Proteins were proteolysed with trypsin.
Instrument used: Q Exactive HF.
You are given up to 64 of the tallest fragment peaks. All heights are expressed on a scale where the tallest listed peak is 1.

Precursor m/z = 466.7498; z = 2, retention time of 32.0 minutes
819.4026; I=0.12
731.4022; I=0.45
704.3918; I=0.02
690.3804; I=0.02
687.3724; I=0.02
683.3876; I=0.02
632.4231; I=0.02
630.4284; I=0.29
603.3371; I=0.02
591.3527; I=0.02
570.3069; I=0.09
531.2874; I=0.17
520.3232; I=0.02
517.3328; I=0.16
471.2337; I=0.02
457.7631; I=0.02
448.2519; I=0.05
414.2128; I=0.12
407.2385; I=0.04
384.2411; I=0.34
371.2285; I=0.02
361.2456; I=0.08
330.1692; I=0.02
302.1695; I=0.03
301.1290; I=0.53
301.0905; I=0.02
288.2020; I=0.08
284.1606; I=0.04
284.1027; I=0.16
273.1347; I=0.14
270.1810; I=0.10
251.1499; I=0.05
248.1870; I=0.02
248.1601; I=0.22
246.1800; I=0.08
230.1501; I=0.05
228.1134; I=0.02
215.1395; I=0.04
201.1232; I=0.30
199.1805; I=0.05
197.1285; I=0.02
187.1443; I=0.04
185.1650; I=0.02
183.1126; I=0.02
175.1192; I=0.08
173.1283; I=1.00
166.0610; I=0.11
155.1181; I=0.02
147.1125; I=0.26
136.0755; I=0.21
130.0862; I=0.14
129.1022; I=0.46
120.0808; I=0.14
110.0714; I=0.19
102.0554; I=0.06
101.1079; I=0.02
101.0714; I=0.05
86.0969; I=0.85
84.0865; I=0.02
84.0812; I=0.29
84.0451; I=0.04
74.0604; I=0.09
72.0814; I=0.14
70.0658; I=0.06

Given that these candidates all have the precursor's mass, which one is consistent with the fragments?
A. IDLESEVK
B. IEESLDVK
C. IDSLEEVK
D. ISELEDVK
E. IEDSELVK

ISELEDVK, choice D. Ion types: b and y; matched: 4 for A, 4 for B, 4 for C, 7 for D and 4 for E.

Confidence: strong, 95%
Fragment annotation:
  147.1125 y1
  246.1800 y2
  603.3371 y5
  302.1695 y5²⁺
  819.4026 y7
  201.1232 b2
  330.1692 b3
  129.1022 y1-H2O
  130.0862 y1-NH3
  183.1126 b2-H2O
  173.1283 a2
  72.0814 V immonium
  84.0451 E-H2O immonium
  84.0812 K-NH3 immonium
  86.0969 L/I immonium
  101.1079 K immonium
  102.0554 E immonium
Looks chimeric with: YHLGVITK, charge 2, m/z 465.77; its peaks: y2 248.1601, b2 301.1290, y3 361.2456, b3 414.2128, b4 471.2337, y5 517.3328, b6 683.3876